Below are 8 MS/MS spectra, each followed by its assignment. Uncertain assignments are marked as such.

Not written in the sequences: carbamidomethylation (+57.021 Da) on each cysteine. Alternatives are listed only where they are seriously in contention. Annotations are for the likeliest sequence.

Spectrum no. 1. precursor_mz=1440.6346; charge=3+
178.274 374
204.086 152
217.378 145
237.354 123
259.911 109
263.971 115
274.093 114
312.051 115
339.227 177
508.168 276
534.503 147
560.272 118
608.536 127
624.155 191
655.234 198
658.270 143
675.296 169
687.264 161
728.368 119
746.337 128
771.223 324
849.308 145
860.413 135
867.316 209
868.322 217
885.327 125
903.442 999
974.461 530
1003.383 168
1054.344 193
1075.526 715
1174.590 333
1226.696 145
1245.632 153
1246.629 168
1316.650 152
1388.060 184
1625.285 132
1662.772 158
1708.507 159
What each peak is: none made
What it could be: unassigned

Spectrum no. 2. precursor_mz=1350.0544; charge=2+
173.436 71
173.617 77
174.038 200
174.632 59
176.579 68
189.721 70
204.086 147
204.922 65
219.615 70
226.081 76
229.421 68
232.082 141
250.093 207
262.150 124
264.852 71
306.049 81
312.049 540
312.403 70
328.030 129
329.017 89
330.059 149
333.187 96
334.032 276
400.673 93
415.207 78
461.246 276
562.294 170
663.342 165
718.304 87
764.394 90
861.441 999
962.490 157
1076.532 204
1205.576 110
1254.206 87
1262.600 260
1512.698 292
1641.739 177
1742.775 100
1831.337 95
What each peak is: 262.15: y2, 333.19: y3, 461.25: y5, 562.29: y6, 663.34: y7, 764.39: y8, 861.44: y9, 962.49: y10, 1076.53: y11, 1205.58: y12, 1262.60: y13, 1512.70: y15, 1641.74: y16, 1742.78: y17
What it could be: {"SNSS(ph)ADISDTEYSGENTPTTTGAASR": 0.30, "S(ph)NSSADISDTEYSGENTPTTTGAASR": 0.30, "SNS(ph)SADISDTEYSGENTPTTTGAASR": 0.25, "SNSSADIS(ph)DTEYSGENTPTTTGAASR": 0.15}
The fragments leave the site open.

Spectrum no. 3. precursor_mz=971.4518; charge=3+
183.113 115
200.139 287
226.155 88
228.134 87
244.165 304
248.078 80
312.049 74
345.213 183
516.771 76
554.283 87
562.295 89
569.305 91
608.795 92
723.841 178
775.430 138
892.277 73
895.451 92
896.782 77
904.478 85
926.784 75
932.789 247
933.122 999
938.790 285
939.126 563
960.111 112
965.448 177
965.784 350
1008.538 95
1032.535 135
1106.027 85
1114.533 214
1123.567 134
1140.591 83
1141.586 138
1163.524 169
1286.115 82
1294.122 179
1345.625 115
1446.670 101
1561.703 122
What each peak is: none made
What it could be: unknown

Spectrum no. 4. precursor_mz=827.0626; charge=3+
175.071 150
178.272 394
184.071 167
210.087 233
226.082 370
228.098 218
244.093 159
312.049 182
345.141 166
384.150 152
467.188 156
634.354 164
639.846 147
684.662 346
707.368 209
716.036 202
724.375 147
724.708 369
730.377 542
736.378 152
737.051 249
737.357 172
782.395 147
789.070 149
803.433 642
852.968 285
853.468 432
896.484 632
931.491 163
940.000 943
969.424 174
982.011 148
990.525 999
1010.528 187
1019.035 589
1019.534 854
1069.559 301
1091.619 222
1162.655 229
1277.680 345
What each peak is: 175.07: b2, 244.09: b3-H3PO4, 345.14: b4-H3PO4, 634.35: y5, 803.43: y14 2+, 852.97: y15 2+, 853.47: y15 2+ isotope, 896.48: y16 2+, 931.49: y17-NH3 2+, 940.00: y17 2+, 982.01: y18-NH3 2+, 990.53: y18 2+, 1010.53: y19-NH3 2+, 1019.04: y19 2+, 1019.53: y19 2+ isotope, 1069.56: y20 2+, 1091.62: y9, 1162.66: y10, 1277.68: y11
What it could be: {"SSS(ph)TGTSSVNTIDATLSRPNYIK": 0.55, "S(ph)SSTGTSSVNTIDATLSRPNYIK": 0.25, "SS(ph)STGTSSVNTIDATLSRPNYIK": 0.20}
The fragments leave the site open.

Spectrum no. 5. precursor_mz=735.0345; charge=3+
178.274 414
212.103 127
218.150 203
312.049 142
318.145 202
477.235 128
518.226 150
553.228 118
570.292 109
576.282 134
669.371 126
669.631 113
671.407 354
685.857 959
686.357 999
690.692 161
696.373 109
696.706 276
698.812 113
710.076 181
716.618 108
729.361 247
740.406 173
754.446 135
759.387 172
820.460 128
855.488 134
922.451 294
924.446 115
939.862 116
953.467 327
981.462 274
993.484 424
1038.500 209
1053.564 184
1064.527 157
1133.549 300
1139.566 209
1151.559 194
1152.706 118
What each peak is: 218.15: y2, 477.24: y8 2+, 570.29: y10 2+, 576.28: b11 2+, 671.41: y6, 729.36: prec-NH3 3+, 754.45: y7-H3PO4, 759.39: b7, 855.49: y8-H3PO4, 922.45: b8, 953.47: y8, 981.46: y18 2+, 993.48: b9, 1064.53: b10, 1133.55: b11-H2O, 1139.57: y10, 1151.56: b11
What it could be: {"KLDTVSDYAASVTT(ph)PVKEAK": 0.95}

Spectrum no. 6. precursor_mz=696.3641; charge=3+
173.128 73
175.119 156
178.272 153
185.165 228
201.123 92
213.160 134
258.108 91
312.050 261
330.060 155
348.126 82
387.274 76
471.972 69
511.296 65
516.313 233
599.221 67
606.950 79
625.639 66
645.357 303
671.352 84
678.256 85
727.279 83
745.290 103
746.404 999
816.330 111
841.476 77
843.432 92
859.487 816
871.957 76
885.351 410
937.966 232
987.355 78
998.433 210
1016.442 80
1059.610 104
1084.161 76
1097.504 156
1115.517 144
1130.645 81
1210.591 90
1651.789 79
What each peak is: 173.13: int SI-CO, 175.12: y1, 185.17: a2, 201.12: int SI, 213.16: b2, 387.27: y3, 516.31: y4, 625.64: y17 3+, 645.36: y5, 746.40: y6, 841.48: y7-H2O, 859.49: y7, 937.97: y17 2+, 1059.61: y9, 1097.50: b11-H2O, 1115.52: b11, 1130.65: y10, 1210.59: b12-H2O
What it could be: {"VIPPAS(ph)PSQASILTEEVIR": 0.75, "VIPPASPS(ph)QASILTEEVIR": 0.20}
The fragments leave the site open.

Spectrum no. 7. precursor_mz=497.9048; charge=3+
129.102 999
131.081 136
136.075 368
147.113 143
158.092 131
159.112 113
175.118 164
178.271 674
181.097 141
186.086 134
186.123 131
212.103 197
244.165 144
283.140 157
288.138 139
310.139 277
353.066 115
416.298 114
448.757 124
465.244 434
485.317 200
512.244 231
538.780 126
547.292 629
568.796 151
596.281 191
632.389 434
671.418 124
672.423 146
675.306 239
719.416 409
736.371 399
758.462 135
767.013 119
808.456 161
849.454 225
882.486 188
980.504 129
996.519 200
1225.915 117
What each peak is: 136.08: Y immonium, 158.09: y1-NH3, 175.12: y1, 186.12: int GK, 212.10: int PN, 283.14: b3-H2O, 416.30: y3, 465.24: prec-H3PO4 3+, 485.32: y4-H3PO4, 512.24: b5, 547.29: y9-H3PO4 2+, 596.28: y9 2+, 632.39: y5-H3PO4, 675.31: b6, 719.42: y6-H3PO4, 882.49: y7-H3PO4, 996.52: y8-H3PO4
What it could be: {"DGKPNYSFS(ph)LKR": 0.99}

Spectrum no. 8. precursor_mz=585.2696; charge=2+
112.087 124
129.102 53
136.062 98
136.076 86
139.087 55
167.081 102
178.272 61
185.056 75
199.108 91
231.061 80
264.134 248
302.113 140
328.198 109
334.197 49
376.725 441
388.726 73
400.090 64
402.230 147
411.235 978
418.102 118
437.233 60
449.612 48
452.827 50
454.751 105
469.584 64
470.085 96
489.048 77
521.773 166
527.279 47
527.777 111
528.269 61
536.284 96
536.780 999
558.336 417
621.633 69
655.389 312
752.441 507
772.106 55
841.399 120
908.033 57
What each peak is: 112.09: R-NH3 immonium, 136.08: Y immonium, 328.20: y6 2+, 376.73: y7 2+, 400.09: b3-H2O, 411.24: y8-H3PO4 2+, 418.10: b3, 454.75: y9-H3PO4 2+, 536.28: prec-H3PO4 2+, 558.34: y5, 655.39: y6, 752.44: y7
What it could be: {"YSS(ph)PPPASKR": 0.95}

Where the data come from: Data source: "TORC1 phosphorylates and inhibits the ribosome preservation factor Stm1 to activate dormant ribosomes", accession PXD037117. Species listed for the study: Saccharomyces cerevisiae and Homo sapiens. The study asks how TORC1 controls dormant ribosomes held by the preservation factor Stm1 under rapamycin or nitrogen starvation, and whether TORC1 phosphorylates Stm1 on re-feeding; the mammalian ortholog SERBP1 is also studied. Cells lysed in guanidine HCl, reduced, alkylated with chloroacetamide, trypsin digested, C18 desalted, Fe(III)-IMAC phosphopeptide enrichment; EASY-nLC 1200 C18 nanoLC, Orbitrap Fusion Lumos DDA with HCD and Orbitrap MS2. Spectrometer: Orbitrap Fusion Lumos.